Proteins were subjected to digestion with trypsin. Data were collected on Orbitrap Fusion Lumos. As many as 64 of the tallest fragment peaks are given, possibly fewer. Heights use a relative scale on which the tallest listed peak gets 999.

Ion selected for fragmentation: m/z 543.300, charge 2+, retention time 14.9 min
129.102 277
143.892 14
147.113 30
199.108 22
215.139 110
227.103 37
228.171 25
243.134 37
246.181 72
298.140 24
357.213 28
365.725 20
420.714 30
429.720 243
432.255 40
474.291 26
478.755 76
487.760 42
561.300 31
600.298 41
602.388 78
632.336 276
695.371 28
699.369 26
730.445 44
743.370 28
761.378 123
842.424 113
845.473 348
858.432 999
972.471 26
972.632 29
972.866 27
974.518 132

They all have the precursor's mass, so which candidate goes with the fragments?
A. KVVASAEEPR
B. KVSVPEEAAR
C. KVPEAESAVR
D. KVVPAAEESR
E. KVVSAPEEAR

KVPEAESAVR, listed as C.

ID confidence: secure, 99%
Matched peaks: 432.255 [y(4)], 561.300 [y(5)], 632.336 [y(6)], 761.378 [y(7)], 858.432 [y(8)], 429.720 [y(8)^2+], 228.171 [b(2)], 743.370 [y(7)-H2O], 420.714 [y(8)-H2O^2+], 199.108 [internal-PE-CO], 227.103 [internal-PE], 298.140 [internal-PEA]